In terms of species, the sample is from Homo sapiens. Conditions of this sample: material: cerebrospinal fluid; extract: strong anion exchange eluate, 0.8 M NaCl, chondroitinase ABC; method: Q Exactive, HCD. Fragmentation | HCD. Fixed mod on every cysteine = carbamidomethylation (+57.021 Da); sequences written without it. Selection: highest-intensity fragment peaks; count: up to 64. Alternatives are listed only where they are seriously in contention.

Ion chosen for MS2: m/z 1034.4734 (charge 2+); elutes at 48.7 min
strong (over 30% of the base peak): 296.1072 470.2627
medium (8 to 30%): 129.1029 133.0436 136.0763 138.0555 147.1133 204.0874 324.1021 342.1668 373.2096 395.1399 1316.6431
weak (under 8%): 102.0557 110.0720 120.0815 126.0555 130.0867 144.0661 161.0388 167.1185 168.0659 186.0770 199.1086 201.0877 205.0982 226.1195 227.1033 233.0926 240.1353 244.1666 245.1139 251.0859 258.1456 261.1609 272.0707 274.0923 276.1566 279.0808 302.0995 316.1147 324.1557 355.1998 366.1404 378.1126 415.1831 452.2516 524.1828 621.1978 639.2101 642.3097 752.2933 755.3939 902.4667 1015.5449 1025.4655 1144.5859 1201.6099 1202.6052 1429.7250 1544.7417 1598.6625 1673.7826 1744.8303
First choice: CYAEDLN(+0.98)GELFLGDPPEK (prob. 0.99)
Modifications: deamidation on N7
Elemental formula: C91H134N20O33S
Calculated mass: 2066.9143 Da
Backbone bonds with an ion: 15 of 17
Protein: Brevican core protein (BCAN, Q96GW7)
Species: Homo sapiens
Explained peaks: 102.0557 [immonium E], 120.0815 [immonium F], 129.1029 [y1-H2O], 130.0867 [y1-NH3], 133.0436 [a1], 136.0763 [immonium Y], 147.1133 [y1], 199.1086 [internal PE-CO], 201.0877 [internal AE], 227.1033 [internal PE], 258.1456 [y2-H2O], 261.1609 [internal LF], 276.1566 [y2], 296.1072 [a2], 302.0995 [internal N(+0.98)GE], 316.1147 [internal AED], 324.1021 [b2], 324.1557 [internal PPE], 355.1998 [y3-H2O], 373.2096 [y3], 395.1399 [b3], 415.1831 [internal LN(+0.98)GE], 452.2516 [y4-H2O], 470.2627 [y4], 524.1828 [b4], 621.1978 [b5-H2O], 639.2101 [b5], 642.3097 [y6], 752.2933 [b6], 755.3939 [y7], 902.4667 [y8], 1015.5449 [y9], 1025.4655 [prec-H2O^2+], 1144.5859 [y10], 1201.6099 [y11], 1202.6052 [y11 isotope], 1316.6431 [y12], 1429.7250 [y13], 1544.7417 [y14], 1598.6625 [b14], 1673.7826 [y15], 1744.8303 [y16]